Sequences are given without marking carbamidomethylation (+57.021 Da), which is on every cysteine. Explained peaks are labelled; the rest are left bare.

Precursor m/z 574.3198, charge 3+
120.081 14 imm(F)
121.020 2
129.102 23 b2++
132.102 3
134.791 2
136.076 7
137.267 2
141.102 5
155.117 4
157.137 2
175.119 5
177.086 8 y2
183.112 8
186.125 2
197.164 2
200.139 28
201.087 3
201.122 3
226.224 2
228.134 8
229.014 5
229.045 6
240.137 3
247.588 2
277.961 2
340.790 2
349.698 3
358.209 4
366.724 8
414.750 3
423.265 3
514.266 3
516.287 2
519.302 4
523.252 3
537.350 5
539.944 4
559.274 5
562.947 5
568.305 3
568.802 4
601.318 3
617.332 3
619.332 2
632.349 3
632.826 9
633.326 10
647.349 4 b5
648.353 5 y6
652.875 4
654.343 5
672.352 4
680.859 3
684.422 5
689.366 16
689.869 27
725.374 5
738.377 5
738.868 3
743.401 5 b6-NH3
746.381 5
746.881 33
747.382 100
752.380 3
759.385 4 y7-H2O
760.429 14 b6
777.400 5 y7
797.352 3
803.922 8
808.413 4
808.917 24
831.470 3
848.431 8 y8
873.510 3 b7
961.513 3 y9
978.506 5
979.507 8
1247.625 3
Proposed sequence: KKFDQLLAEEKTISA - 99%
PTMs: none; Elemental formula: C77H129N19O25; Calculated mass: 1719.9407 Da; Precursor error: -1.8 ppm; Cleavages seen: 7 of 14; Protein match: Myosin-9 (MYH9, P35579); Order taken from the database: F3-Q5, E10-I13, S14-A15

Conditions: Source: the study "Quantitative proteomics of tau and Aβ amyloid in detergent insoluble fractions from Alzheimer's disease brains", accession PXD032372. The sample comes from Homo sapiens. Recorded for this sample: material: frontal cortex; clinical group: Alzheimer's disease. The peptides result from digestion with Lys-N. Instrument: Orbitrap Eclipse, HCD.